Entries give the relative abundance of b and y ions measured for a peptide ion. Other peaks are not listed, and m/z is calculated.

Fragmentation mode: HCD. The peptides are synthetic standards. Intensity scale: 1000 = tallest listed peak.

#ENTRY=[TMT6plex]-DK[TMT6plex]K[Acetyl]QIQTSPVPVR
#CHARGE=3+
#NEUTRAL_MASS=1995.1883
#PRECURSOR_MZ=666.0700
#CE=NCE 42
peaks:
mz 175.119 abund 940 "y1"
mz 274.187 abund 40 "y2"
mz 345.197 abund 380 "b1"
mz 351.731 abund 90 "b2 2+"
mz 371.240 abund 390 "y3"
mz 436.784 abund 410 "b3 2+"
mz 470.309 abund 50 "y4"
mz 500.813 abund 1000 "b4 2+"
mz 557.355 abund 380 "b5 2+"
mz 567.361 abund 350 "y5"
mz 621.385 abund 500 "b6 2+"
mz 654.393 abund 320 "y6"
mz 671.908 abund 190 "b7 2+"
mz 702.455 abund 50 "b2"
mz 715.424 abund 250 "b8 2+"
mz 755.441 abund 340 "y7"
mz 813.485 abund 30 "b10 2+"
mz 826.506 abund 130 "y12 2+"
mz 872.561 abund 40 "b3"
mz 883.500 abund 300 "y8"
mz 996.584 abund 120 "y9"
mz 1000.619 abund 90 "b4"
mz 1113.703 abund 30 "b5"
mz 1124.642 abund 90 "y10"
mz 1241.762 abund 30 "b6"
mz 1294.748 abund 50 "y11"

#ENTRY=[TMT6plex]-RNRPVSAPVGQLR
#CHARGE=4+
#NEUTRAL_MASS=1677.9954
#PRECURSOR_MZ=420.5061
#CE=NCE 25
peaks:
mz 175.119 abund 50 "y1"
mz 237.145 abund 10 "y4 2+"
mz 288.203 abund 60 "y2"
mz 313.861 abund 30 "b6 3+"
mz 335.206 abund 120 "y6 2+"
mz 337.540 abund 200 "b7 3+"
mz 369.891 abund 530 "b8 3+"
mz 402.914 abund 100 "b9 3+"
mz 416.262 abund 110 "y3"
mz 421.921 abund 60 "b10 3+"
mz 464.607 abund 10 "b11 3+"
mz 470.288 abund 30 "b6 2+"
mz 473.283 abund 680 "y4"
mz 505.806 abund 1000 "b7 2+"
mz 554.333 abund 20 "b8 2+"
mz 572.352 abund 150 "y5"
mz 603.867 abund 50 "b9 2+"
mz 632.378 abund 40 "b10 2+"
mz 669.404 abund 60 "y6"
mz 696.407 abund 10 "b11 2+"

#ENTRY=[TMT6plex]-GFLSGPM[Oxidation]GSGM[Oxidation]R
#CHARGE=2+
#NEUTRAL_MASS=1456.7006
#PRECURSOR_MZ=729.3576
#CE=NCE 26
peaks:
mz 175.119 abund 510 "y1"
mz 287.192 abund 340 "b1"
mz 379.176 abund 90 "y3"
mz 384.162 abund 70 "y7 2+"
mz 434.260 abund 780 "b2"
mz 523.229 abund 140 "y5"
mz 547.344 abund 1000 "b3"
mz 634.376 abund 760 "b4"
mz 691.398 abund 520 "b5"
mz 767.317 abund 170 "y7"
mz 788.450 abund 70 "b6"
mz 824.339 abund 390 "y8"
mz 911.371 abund 500 "y9"
mz 935.486 abund 260 "b7"
mz 992.507 abund 110 "b8"
mz 1024.455 abund 300 "y10"
mz 1079.539 abund 220 "b9"
mz 1136.561 abund 120 "b10"
mz 1283.596 abund 130 "b11"

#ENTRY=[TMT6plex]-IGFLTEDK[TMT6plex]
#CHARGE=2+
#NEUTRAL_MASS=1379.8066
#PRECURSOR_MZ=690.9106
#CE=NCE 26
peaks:
mz 343.254 abund 560 "b1"
mz 376.276 abund 1000 "y1"
mz 400.276 abund 170 "b2"
mz 491.303 abund 210 "y2"
mz 547.344 abund 270 "b3"
mz 620.345 abund 120 "y3"
mz 660.428 abund 240 "b4"
mz 721.393 abund 280 "y4"
mz 761.476 abund 80 "b5"
mz 834.477 abund 160 "y5"
mz 890.518 abund 100 "b6"
mz 981.545 abund 70 "y6"
mz 1005.545 abund 390 "b7"
mz 1038.567 abund 370 "y7"

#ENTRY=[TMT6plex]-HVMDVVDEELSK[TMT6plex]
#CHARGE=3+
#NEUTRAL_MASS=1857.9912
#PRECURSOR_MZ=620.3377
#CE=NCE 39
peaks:
mz 232.158 abund 20 "y2 2+"
mz 233.652 abund 30 "b2 2+"
mz 299.173 abund 30 "b3 2+"
mz 356.686 abund 1000 "b4 2+"
mz 367.229 abund 240 "b1"
mz 376.276 abund 350 "y1"
mz 406.220 abund 220 "b5 2+"
mz 455.755 abund 30 "b6 2+"
mz 463.308 abund 770 "y2"
mz 466.298 abund 190 "b2"
mz 513.268 abund 140 "b7 2+"
mz 576.392 abund 250 "y3"
mz 577.789 abund 20 "b8 2+"
mz 597.338 abund 70 "b3"
mz 705.434 abund 80 "y4"
mz 712.365 abund 400 "b4"
mz 811.433 abund 180 "b5"
mz 834.477 abund 30 "y5"
mz 910.502 abund 60 "b6"
mz 949.504 abund 50 "y6"
mz 1025.529 abund 50 "b7"
mz 1154.571 abund 20 "b8"
mz 1283.614 abund 10 "b9"